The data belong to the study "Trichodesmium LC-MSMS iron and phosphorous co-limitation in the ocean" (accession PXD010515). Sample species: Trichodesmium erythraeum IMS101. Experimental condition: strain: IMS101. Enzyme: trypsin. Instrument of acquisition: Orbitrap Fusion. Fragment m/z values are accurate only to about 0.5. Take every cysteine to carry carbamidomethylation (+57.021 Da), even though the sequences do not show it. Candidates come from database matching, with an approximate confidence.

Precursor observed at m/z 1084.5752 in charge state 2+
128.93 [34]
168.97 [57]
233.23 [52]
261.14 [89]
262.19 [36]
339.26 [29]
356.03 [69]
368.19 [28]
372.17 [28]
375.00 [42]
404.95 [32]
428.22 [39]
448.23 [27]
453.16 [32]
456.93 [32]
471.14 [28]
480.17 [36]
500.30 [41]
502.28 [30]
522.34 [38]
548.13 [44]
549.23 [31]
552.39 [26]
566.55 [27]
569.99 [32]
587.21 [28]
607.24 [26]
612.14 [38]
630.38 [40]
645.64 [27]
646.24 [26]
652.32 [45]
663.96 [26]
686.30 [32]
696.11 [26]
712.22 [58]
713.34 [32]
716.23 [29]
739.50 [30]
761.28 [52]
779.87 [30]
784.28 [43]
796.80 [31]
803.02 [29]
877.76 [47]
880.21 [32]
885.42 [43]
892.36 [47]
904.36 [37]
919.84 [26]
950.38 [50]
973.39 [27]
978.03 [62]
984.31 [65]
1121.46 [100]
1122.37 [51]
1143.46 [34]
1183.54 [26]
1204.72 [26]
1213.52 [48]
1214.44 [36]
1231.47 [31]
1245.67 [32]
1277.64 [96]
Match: FLLPAWYGVGTALQEFVEK, probable, 90%
Molecular formula: C106H154N22O27
Matched intensity: 24%
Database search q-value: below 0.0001
Taxon: Trichodesmium erythraeum
Peak assignments: 233.23 is a_2 | 261.14 is b_2 | 375.00 is y_3 | 453.16 is b_4-H2O | 471.14 is b_4 | 522.34 is y_4 | 552.39 is y_10-H2O++ | 892.36 is y_7 | 1121.46 is y_10 | 1122.37 is y_10 M+1 | 1277.64 is y_12